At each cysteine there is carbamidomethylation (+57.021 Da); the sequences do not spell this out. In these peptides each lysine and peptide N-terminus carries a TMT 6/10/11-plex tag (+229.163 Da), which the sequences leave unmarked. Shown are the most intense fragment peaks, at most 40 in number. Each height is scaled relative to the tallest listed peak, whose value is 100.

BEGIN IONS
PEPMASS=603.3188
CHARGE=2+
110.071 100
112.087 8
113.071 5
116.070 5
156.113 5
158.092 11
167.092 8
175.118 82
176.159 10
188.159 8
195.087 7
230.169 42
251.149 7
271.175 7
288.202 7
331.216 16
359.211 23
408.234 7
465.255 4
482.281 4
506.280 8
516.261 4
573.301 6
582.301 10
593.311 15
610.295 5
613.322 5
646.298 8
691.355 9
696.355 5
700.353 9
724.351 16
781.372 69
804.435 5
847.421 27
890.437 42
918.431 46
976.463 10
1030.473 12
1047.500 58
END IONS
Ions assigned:
110.071 → imm. H
112.087 → imm. R-NH3
158.092 → y1-NH3
167.092 → GH-CO internal
175.118 → y1
195.087 → GH internal
230.169 → tag ion
251.149 → HL internal
271.175 → y2-NH3
288.202 → y2
331.216 → a1
359.211 → b1
408.234 → y3-NH3
465.255 → y4-NH3
482.281 → y4
506.280 → b2
516.261 → b7 2+
593.311 → b3
613.322 → y5
696.355 → a4
700.353 → y6
724.351 → b4
781.372 → b5
847.421 → y7
890.437 → a6
918.431 → b6
Peptide call: EFSMGHLR
P(correct): 99%
Modified residues: only the fixed ones | Calculated monoisotopic mass: 1204.6226 Da | Precursor error: +0.4 ppm | Bonds covered: 7 of 7 | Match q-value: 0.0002 | Protein: Peptidase S1 domain-containing protein (NEMVEDRAFT_v1g199428, A7RMT5) | Order not shown by the fragments: none

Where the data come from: Sample species: Nematostella vectensis. Sample details: material: decellularized mesoglea (extracellular matrix). Digested with trypsin. MS/MS acquired on Q Exactive.